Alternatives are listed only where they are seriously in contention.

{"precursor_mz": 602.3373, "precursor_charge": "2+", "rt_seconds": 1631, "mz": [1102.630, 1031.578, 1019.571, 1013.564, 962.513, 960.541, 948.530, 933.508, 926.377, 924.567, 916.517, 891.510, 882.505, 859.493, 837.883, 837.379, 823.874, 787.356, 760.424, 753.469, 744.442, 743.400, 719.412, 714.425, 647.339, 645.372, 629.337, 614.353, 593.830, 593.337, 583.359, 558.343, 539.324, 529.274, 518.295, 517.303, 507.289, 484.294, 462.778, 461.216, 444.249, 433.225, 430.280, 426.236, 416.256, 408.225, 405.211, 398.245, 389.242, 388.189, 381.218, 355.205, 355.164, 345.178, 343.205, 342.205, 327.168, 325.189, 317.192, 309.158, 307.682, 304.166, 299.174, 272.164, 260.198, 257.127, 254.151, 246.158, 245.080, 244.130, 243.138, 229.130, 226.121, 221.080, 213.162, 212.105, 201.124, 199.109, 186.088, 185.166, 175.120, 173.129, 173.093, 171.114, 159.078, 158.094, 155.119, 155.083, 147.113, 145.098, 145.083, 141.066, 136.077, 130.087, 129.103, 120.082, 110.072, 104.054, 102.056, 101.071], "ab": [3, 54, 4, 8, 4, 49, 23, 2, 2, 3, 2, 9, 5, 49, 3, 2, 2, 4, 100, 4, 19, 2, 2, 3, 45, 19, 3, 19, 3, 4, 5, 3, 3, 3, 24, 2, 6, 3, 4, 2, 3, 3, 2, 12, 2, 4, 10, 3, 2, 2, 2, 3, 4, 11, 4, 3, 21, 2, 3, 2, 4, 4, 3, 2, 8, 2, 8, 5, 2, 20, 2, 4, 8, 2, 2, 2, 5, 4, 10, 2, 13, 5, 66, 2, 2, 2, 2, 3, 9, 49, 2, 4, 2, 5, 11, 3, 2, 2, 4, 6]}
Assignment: TAATVLELTER
Probability: 99%
Explained intensity: 65%
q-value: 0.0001
Source protein: Putative ABC transport system ATP-binding protein (SAMN02745219_02678, A0A1M6JRC8)
Neutral mass: 1202.660 Da
Assigned peaks:
  760.424 y6
  173.093 b2
  1031.578 y9
  145.098 a2
  859.493 y7
  960.541 y8
  647.339 y5
  518.295 y4
  327.168 b4-H2O
  244.130 b3
  175.120 y1
  426.236 b5-H2O
  345.178 b4
  405.211 y3
  1013.564 y9-H2O
  226.121 b3-H2O
  507.289 y9-H2O²⁺
  173.129 TV-CO internal
  882.505 b9-H2O
  201.124 TV internal
  102.056 imm(E)
  304.166 y2
  444.249 b5
  155.083 b2-H2O
  342.205 VLE internal
  539.324 b6-H2O
  743.400 y6-NH3
  213.162 VL internal
  158.094 y1-NH3
  185.166 VL-CO internal
  416.256 a5

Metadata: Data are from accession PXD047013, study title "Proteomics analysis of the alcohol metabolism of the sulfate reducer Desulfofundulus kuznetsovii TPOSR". Sample origin: Desulfofundulus sp. TPOSR. Conditions of this sample: strain: TPOSR (DSM 110707); genome: GCF_011393055.1; material: cells; treatment: lactate (20 mM) as electron donor; time: mid-exponential phase. Enzyme used for proteolysis: trypsin. These are HCD spectra acquired on Orbitrap Exploris 480.